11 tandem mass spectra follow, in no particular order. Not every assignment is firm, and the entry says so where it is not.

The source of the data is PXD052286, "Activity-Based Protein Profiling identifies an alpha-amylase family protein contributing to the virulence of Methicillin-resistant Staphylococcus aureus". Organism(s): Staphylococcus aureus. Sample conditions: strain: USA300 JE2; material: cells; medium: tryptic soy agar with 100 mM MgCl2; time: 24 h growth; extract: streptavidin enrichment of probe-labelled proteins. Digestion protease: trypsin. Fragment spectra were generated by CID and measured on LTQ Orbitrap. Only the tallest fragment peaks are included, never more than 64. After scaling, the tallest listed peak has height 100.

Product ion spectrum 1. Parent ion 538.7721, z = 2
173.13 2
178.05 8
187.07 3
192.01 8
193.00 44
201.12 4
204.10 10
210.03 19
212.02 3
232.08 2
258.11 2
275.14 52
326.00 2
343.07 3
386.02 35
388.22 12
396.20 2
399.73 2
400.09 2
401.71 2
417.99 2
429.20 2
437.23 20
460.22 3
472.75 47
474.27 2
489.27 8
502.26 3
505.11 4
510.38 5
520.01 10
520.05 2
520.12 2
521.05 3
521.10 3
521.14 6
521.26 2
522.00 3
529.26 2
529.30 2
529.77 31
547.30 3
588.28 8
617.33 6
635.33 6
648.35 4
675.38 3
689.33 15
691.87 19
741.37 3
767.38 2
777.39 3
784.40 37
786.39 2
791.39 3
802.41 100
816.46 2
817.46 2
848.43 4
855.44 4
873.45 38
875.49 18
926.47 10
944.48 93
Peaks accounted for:
- a2, 201.12
- b4, 429.20
- y8-NH3 2+, 472.75
- p-H2O 2+, 529.77
- y4, 547.30
- y5, 648.35
- y6, 777.39
- y7, 848.43
- y8-NH3, 944.48
Sequence: DLAETPFQR
Chance of being right: 0.95
Other contenders: none close
Molecular formula: C47H73N13O16
Source protein: Sensor histidine kinase GraS (graS, Q99VW1)
Neutral mass: 1075.530 Da

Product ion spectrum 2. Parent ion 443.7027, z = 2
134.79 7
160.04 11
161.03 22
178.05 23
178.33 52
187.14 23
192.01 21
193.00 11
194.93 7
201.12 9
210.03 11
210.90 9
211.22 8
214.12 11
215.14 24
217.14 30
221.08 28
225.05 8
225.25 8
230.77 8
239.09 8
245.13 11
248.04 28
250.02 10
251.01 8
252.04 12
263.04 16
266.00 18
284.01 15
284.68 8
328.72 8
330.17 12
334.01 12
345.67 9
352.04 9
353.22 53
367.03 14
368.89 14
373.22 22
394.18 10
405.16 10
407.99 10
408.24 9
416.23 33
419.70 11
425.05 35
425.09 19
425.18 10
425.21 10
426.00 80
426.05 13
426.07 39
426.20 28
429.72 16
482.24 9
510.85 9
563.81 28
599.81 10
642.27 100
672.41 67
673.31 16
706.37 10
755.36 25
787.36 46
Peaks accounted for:
- a2, 217.14
- b2, 245.13
- b3, 405.16
- y4, 482.24
- y5, 642.27
- y6, 755.36
Sequence: MLC(cam)MGFK
Chance of being right: 0.85
Other contenders: none close
Molecular formula: C38H63N9O9S3
Neutral mass: 885.391 Da

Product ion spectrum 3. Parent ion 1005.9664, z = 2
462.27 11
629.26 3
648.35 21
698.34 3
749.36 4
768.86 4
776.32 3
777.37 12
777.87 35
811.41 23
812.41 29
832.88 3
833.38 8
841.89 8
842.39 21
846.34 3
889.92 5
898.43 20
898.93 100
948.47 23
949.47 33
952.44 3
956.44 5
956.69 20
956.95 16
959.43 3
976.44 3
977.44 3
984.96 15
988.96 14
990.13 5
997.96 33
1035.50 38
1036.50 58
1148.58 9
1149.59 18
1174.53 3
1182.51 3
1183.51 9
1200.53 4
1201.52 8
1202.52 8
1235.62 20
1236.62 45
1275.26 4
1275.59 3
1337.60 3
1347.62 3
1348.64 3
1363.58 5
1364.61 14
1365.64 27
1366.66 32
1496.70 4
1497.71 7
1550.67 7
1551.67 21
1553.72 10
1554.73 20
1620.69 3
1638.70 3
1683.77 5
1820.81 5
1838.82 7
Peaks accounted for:
- y4, 462.27
- b6-H2O, 629.26
- y5, 648.35
- b7, 776.32
- y6, 811.41
- y14-NH3 2+, 832.88
- y7, 948.47
- y8, 1035.50
- y9, 1148.58
- b11-H2O, 1182.51
- b11, 1200.53
- y10, 1235.62
- y11-NH3, 1347.62
- b12, 1363.58
Sequence: TDIEGMESLSHYWSTVR
Chance of being right: 0.90
Other contenders: none close
Molecular formula: C87H131N23O30S
Source protein: Pyruvate carboxylase (pycA, A0A0H3JRU9)
Neutral mass: 2009.918 Da

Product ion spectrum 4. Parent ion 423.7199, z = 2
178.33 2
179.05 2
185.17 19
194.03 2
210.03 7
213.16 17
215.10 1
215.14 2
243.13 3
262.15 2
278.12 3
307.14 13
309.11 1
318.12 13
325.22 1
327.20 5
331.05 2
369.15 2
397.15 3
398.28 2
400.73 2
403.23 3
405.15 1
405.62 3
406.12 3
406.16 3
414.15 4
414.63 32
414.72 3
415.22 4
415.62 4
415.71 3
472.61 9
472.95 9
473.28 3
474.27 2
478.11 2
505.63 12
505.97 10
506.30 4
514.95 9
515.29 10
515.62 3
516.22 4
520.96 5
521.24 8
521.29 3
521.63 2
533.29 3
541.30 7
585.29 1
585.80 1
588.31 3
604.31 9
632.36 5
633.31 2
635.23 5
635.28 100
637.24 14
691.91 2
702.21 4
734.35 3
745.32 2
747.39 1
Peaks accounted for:
- a2, 215.14
- b2, 243.13
- y2, 262.15
- p-H2O 2+, 414.72
- b5, 585.29
- y5, 604.31
Sequence: LENLDSR
Chance of being right: 0.60
Other contenders: none close
Neutral mass: 845.425 Da

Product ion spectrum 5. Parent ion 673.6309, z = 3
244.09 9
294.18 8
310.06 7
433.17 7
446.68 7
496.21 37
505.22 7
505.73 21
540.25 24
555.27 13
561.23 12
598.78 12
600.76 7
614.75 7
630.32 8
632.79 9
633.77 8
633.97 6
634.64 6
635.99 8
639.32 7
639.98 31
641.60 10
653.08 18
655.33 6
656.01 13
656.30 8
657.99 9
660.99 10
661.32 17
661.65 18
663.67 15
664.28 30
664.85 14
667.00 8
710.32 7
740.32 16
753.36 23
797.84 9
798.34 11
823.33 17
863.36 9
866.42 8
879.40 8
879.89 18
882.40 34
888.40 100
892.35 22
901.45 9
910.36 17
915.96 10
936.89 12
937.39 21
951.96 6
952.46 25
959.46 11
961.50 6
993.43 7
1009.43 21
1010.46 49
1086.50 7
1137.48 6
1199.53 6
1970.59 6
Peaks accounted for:
- b2, 244.09
- y2, 294.18
- int. PGYD, 433.17
- y8 2+, 505.73
- y4, 540.25
- y9 2+, 555.27
- b5, 561.23
- y10 2+, 598.78
- y5, 639.32
- y6, 753.36
- b7, 823.33
- y15-H2O 2+, 879.40
- y15-NH3 2+, 879.89
- y7, 882.40
- y15 2+, 888.40
- b8-H2O, 892.35
- b8, 910.36
- y8-NH3, 993.43
- b9, 1009.43
- y8, 1010.46
- b10, 1137.48
Sequence: NEPGYDFSVQENVDMFK
Chance of being right: 0.99
Other contenders: none close
Molecular formula: C89H127N21O31S
Source protein: 1-pyrroline-5-carboxylate dehydrogenase (rocA, P63939)
Neutral mass: 2017.871 Da

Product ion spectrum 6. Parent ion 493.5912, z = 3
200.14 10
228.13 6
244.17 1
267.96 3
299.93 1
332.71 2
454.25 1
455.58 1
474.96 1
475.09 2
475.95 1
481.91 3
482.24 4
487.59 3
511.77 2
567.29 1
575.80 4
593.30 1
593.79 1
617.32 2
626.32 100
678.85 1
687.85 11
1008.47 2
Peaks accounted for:
- a2, 200.14
- b2, 228.13
- y2, 244.17
- y6 2+, 332.71
- y8 2+, 454.25
- y12 3+, 455.58
- p-H2O 3+, 487.59
- y9 2+, 511.77
- y10-NH3 2+, 567.29
- y10 2+, 575.80
- y11-H2O 2+, 617.32
- y11 2+, 626.32
Sequence: NITQDQDIHAVPK
Chance of being right: 0.99
Other contenders: none close
Molecular formula: C63H103N19O22
Source protein: UPF0457 protein SAV2173 (SAV2173, Q931G8)
Neutral mass: 1477.752 Da

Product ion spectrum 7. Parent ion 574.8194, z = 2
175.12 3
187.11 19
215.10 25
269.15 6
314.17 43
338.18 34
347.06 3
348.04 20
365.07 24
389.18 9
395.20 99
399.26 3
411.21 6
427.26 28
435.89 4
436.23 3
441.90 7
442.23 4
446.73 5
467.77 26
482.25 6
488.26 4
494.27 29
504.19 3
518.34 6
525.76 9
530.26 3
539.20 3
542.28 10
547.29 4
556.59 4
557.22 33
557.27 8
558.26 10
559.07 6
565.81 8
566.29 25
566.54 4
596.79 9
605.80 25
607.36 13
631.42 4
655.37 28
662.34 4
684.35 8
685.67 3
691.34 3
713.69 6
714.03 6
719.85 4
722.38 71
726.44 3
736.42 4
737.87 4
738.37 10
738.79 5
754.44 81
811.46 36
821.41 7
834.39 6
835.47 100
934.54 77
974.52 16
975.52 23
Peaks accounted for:
- y1, 175.12
- a2, 187.11
- b2, 215.10
- b3, 314.17
- y2, 338.18
- y3, 395.20
- a4, 399.26
- b4, 427.26
- y8 2+, 467.77
- y4, 494.27
- b5, 542.28
- p-H2O 2+, 565.81
- y5, 607.36
- b6, 655.37
- y6, 722.38
- a7, 726.44
- b7-H2O, 736.42
- b7, 754.44
- b8, 811.46
- y7, 835.47
- y8, 934.54
- b9, 974.52
Sequence: DVVIDLVGYR
Chance of being right: 0.99
Other contenders: none close
Molecular formula: C52H85N13O16
Neutral mass: 1147.624 Da

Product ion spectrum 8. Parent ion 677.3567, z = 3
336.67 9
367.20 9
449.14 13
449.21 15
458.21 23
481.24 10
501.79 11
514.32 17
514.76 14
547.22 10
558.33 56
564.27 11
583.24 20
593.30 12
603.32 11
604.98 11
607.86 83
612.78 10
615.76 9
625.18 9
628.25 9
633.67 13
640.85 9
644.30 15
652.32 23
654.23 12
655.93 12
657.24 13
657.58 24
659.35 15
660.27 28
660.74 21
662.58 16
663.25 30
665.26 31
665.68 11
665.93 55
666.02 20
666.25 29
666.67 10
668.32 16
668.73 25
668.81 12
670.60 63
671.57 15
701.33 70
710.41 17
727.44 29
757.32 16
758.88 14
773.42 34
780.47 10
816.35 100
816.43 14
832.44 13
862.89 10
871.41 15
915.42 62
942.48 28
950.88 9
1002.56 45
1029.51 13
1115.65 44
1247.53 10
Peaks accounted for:
- y3, 367.20
- y8-H2O 2+, 449.21
- y8 2+, 458.21
- y4, 481.24
- b5, 514.32
- y9 2+, 514.76
- y5, 644.30
- y12 2+, 652.32
- y6, 701.33
- b7-NH3, 710.41
- b7, 727.44
- y14 2+, 758.88
- y7, 816.35
- y8, 915.42
- b10, 1002.56
- b11, 1115.65
Sequence: LSSLLNVAGFIVDGYNGYK
Chance of being right: 0.99
Other contenders: none close
Molecular formula: C94H144N22O28
Source protein: Membrane protein (ACR79_13360, W8U6F6)
Neutral mass: 2029.048 Da

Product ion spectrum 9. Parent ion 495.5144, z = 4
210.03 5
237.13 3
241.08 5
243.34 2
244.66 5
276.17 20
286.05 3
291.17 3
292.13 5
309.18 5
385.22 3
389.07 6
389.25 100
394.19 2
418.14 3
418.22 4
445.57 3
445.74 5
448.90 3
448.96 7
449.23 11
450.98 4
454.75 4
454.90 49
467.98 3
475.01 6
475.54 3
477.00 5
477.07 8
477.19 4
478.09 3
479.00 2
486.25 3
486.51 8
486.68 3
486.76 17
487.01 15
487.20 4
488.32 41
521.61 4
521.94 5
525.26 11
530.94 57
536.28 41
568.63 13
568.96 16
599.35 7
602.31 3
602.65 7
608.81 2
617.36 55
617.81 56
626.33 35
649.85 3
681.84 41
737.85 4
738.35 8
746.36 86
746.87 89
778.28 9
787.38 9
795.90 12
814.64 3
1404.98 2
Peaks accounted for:
- b2, 237.13
- y4 2+, 244.66
- y2, 276.17
- int. YQ, 292.13
- y5 2+, 309.18
- y3, 389.25
- y7-H2O 2+, 445.74
- y7 2+, 454.75
- b12 3+, 454.90
- y4, 488.32
- b14 3+, 530.94
- b10 2+, 536.28
- b15 3+, 568.63
- b15 3+ 13C, 568.96
- y5-H2O, 599.35
- b16 3+, 602.31
- b16 3+ 13C, 602.65
- b11-H2O 2+, 608.81
- y5, 617.36
- b11 2+, 617.81
- b12 2+, 681.84
- b13-NH3 2+, 737.85
- b13 2+, 746.36
- b13 2+ 13C, 746.87
- b14-NH3 2+, 787.38
- b14 2+, 795.90
Sequence: HVTTIVHPADYQEVLTR
Chance of being right: 0.99
Other contenders: none close
Molecular formula: C88H139N25O27
Neutral mass: 1978.028 Da

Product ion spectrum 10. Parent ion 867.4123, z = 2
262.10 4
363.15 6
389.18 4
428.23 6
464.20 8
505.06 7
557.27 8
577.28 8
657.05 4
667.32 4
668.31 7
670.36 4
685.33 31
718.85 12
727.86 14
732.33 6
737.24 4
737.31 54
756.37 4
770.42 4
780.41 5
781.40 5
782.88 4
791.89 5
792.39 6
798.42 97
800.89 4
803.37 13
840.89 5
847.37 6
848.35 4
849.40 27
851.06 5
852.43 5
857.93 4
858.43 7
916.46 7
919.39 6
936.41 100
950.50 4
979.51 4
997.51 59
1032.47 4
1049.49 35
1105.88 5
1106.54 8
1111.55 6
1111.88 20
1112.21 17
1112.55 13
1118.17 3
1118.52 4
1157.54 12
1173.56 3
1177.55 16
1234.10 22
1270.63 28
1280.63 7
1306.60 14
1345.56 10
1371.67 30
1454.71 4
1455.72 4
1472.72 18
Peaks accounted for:
- y2, 262.10
- y3, 363.15
- b3, 428.23
- y4, 464.20
- b4, 557.27
- y5, 577.28
- b6-H2O, 667.32
- b6-NH3, 668.31
- b6, 685.33
- y6, 737.31
- a7, 770.42
- b7-H2O, 780.41
- b7, 798.42
- y7-H2O, 847.37
- y7-NH3, 848.35
- b8-NH3, 852.43
- y8-NH3, 919.39
- y8, 936.41
- b9-H2O, 979.51
- b9, 997.51
- y9-NH3, 1032.47
- y9, 1049.49
- b10, 1157.54
- y11, 1177.55
- b11, 1270.63
- y12, 1306.60
- b12, 1371.67
- b13-H2O, 1454.71
- b13-H2O 13C, 1455.72
- b13, 1472.72
Sequence: QIWEGAIAQC(cam)LTTQD
Chance of being right: 0.99
Other contenders: none close
Molecular formula: C74H116N20O26S
Source protein: Phosphoribosylformylglycinamidine synthase subunit PurL (purL, P65900)
Neutral mass: 1732.810 Da

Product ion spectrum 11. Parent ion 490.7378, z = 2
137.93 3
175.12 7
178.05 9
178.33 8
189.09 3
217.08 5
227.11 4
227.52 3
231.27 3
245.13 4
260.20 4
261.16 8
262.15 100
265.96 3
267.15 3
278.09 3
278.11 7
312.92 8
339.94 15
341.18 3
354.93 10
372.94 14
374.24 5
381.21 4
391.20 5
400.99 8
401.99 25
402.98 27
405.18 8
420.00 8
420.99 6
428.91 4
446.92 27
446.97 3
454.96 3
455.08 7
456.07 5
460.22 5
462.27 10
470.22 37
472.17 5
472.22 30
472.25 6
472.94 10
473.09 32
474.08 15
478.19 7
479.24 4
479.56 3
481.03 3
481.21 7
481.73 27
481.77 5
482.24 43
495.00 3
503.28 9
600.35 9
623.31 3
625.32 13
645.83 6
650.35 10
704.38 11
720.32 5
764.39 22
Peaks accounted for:
- a2, 189.09
- b2, 217.08
- y2, 261.16
- y3, 374.24
- b4, 478.19
- p-H2O 2+, 481.73
- y4, 503.28
- y5, 650.35
- b6, 720.32
- y6, 764.39
Sequence: DTNFEINK
Chance of being right: 0.90
Other contenders: none close
Molecular formula: C42H65N11O16
Neutral mass: 979.461 Da